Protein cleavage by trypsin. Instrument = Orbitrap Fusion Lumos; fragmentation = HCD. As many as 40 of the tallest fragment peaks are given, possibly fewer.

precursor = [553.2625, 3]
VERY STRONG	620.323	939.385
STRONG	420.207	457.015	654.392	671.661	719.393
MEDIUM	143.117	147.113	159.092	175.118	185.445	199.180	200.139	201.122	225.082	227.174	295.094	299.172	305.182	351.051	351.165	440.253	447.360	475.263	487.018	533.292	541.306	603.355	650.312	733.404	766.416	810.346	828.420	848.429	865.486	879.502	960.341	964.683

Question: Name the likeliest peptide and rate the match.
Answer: KGDTFTC[+57.0215]EVSIDGTK
Assignment confidence: very high, 99%

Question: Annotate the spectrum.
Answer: y1 = 147.113 | y3 = 305.182 | y4 = 420.207 | y5 = 533.292 | y6 = 620.323 | b6 = 650.312 | y7 = 719.393 | b7 = 810.346 | y8 = 848.429 | b8 = 939.385